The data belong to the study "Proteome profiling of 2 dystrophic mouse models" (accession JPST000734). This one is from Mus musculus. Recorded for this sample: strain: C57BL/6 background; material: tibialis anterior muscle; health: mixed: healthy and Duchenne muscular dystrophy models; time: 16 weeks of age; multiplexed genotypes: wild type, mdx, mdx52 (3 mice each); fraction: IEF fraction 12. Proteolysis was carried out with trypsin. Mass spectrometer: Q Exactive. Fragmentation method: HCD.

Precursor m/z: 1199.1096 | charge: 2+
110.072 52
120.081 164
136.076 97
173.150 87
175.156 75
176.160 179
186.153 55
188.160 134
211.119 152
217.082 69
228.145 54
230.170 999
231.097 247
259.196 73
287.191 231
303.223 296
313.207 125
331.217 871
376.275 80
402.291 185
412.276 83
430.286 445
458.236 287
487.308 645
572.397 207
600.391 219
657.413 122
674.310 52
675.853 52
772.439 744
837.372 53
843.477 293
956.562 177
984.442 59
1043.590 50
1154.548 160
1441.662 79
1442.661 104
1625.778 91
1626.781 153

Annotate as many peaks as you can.
231.097 y2 +PD; 458.236 y4 +AR; 674.310 y6 +SE; 837.372 y7 +Y; 984.442 y8 +F; 1154.548 y10 +GL; 1441.662 y13 +SAE; 1625.778 y15 +AI; 331.217 b1 +(+229.16)-T; 430.286 b2 +V; 487.308 b3 +G; 600.391 b4 +L; 657.413 b5 +G; 772.439 b6 +D; 843.477 b7 +A; 956.562 b8 +I; 1043.590 b9 +S; 412.276 b2-H2O; 303.223 a1; 402.291 a2; 572.397 a4; 217.082 SE internal; 228.145 AR internal; 120.081 imm F; 136.076 imm Y; 230.170 intact tag; 1442.661 y13+i; 1626.781 y15+i

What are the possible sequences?
(+229.16)-TVGLGDAISAEGLFYSEARPD
Reliability: 99%
Next best: nothing close

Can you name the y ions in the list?
y2, y4, y6, y7, y8, y10, y13 and y15.

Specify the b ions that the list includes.
b1, b2, b3, b4, b5, b6, b7, b8 and b9.

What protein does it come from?
ADP-dependent glucokinase (Adpgk, Q8VDL4), residues 476 to 496.

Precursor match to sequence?
We calculate m/z 1199.1104, so the error is -0.7 ppm.